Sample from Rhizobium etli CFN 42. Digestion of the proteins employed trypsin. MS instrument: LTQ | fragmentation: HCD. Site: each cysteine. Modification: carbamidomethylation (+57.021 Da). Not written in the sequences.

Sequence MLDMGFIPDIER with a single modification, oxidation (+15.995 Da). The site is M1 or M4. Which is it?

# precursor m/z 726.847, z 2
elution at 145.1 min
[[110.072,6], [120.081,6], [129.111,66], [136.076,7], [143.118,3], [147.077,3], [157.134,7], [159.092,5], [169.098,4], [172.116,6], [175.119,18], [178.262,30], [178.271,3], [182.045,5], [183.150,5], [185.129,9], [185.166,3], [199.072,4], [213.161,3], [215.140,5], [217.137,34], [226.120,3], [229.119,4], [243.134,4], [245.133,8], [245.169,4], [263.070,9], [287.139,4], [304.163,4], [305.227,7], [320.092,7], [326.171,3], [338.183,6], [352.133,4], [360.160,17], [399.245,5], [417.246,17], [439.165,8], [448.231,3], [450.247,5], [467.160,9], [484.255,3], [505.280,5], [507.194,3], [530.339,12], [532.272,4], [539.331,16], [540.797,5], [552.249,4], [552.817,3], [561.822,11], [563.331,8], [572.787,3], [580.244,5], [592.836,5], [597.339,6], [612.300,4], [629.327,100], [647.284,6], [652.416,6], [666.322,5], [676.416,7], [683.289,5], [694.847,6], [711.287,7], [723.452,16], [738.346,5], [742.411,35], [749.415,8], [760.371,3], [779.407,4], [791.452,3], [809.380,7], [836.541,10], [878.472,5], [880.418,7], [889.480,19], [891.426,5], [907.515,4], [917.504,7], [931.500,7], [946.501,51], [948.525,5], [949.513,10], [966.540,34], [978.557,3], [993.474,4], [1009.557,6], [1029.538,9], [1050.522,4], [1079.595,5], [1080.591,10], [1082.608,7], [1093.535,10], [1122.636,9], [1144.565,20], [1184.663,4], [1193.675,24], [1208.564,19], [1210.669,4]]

The modified site is M4, giving MLDM(+15.99)GFIPDIER. Putting the modification on M4 matches b3 at 360.160, y9 at 1093.535 and y10 at 1208.564; putting it on M1 does not.

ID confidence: confident
Assignments: y1 at 175.12 | y2 at 304.16 | y3 at 417.25 | y4 at 532.27 | y5 at 629.33 | y6 at 742.41 | y7 at 889.48 | y8 at 946.50 | y9 at 1093.54 | y10 at 1208.56 | b2 at 245.13 | b3 at 360.16 | b4 at 507.19 | b6 at 711.29 | y2-NH3 at 287.14 | y5-NH3 at 612.30 | y9-CH4SO at 1029.54 | y10-CH4SO at 1144.57 | b6-CH4SO at 647.28 | b7-CH4SO at 760.37 | a2 at 217.14 | a6 at 683.29 | p-CH4SO++ at 694.85 | int(DM(+15.99)G) at 320.09 | int(IPD) at 326.17 | int(M(+15.99)GF) at 352.13 | int(DM(+15.99)GF) at 467.16 | imm. F at 120.08